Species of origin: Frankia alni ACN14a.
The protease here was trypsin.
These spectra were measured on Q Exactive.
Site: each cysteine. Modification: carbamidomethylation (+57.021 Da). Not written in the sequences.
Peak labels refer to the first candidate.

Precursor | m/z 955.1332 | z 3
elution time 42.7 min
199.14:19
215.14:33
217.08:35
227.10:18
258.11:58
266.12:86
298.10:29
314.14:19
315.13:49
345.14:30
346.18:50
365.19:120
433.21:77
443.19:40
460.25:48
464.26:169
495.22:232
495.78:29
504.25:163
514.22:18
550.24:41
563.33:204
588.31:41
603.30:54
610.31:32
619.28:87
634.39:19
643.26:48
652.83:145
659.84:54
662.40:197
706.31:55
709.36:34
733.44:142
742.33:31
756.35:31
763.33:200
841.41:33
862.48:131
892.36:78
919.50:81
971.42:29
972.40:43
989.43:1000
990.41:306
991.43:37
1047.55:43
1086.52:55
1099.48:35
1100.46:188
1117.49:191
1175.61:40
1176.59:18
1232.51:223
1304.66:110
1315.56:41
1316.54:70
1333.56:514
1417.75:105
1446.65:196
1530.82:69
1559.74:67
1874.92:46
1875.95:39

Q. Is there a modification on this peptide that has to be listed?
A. No, nothing to report.

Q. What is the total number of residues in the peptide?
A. 29 residues long.

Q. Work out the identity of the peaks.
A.
m/z 346.18: y3 +GNR
m/z 433.21: y4 +S
m/z 504.25: y5 +A
m/z 619.28: y6 +D
m/z 706.31: y7 +S
m/z 763.33: y8 +G
m/z 892.36: y9 +E
m/z 989.43: y10 +P
m/z 495.22: y10²⁺
m/z 1117.49: y11 +Q
m/z 1232.51: y12 +D
m/z 1333.56: y13 +T
m/z 1446.65: y14 +I
m/z 1559.74: y15 +L
m/z 266.12: b3 +GHA
m/z 365.19: b4 +V
m/z 464.26: b5 +V
m/z 563.33: b6 +V
m/z 662.40: b7 +V
m/z 733.44: b8 +A
m/z 862.48: b9 +E
m/z 919.50: b10 +G
m/z 460.25: b10²⁺
m/z 1047.55: b12 +AG
m/z 1175.61: b13 +Q
m/z 588.31: b13²⁺
m/z 1304.66: b14 +E
m/z 652.83: b14²⁺
m/z 1417.75: b15 +L
m/z 1530.82: b16 +I
m/z 971.42: y10-H2O
m/z 972.40: y10-NH3
m/z 1099.48: y11-H2O
m/z 1100.46: y11-NH3
m/z 550.24: y11-H2O²⁺
m/z 1315.56: y13-H2O
m/z 1316.54: y13-NH3
m/z 199.14: int(VV)
m/z 215.14: int(IT)
m/z 217.08: int(TD)
m/z 227.10: int(PE)
m/z 258.11: int(QE)
m/z 314.14: int(GAGQ)
m/z 315.13: int(GQE)
m/z 345.14: int(TDQ)

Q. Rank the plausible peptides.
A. GHAVVVVAEGAGQELITDQPEGSDASGNR
Reliability: 99%

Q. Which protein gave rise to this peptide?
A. ATP-dependent 6-phosphofructokinase (pfkA, Q0RHK8), residues 277 to 305.